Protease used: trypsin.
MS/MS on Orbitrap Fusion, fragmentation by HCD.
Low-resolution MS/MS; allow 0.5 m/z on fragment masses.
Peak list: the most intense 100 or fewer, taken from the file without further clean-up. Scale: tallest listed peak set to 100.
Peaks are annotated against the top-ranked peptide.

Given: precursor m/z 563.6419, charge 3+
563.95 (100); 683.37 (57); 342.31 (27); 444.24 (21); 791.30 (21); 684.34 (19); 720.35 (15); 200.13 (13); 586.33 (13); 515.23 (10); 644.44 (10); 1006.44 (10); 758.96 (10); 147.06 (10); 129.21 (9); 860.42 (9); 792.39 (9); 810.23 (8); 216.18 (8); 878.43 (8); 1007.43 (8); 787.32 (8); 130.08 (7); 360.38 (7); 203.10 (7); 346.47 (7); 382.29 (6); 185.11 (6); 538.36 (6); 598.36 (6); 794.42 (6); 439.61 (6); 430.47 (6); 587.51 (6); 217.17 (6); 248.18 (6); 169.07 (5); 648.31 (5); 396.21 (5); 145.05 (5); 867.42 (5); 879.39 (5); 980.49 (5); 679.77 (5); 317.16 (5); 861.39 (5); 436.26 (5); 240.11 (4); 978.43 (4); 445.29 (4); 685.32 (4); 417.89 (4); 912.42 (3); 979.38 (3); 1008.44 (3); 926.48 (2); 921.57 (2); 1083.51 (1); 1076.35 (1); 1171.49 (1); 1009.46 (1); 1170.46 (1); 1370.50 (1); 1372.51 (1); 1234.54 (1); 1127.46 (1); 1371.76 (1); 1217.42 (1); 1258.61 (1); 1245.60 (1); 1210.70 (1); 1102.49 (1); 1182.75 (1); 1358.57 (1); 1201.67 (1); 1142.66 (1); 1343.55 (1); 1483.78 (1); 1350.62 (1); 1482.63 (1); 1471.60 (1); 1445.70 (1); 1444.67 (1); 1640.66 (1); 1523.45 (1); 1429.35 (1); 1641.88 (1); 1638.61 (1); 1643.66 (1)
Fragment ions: 147.06 is y1, 248.18 is y2, 444.24 is y4, 515.23 is y5, 586.33 is y6, 683.37 is y7, 342.31 is y7^2+, 720.35 is b6, 791.30 is b7, 396.21 is b7^2+, 878.43 is b8, 439.61 is b8^2+, 1006.44 is b9, 1245.60 is b12, 794.42 is y8-17, 860.42 is b8-18, 978.43 is a9, 445.29 is y4 isotope, 587.51 is y6 isotope, 684.34 is y7 isotope, 792.39 is b7 isotope, 879.39 is b8 isotope, 1007.43 is b9 isotope
Best match: (ac)-MLKFSAASQPAAPVTK, 45%; else something else, 55%
Measured neutral mass: 1687.904 Da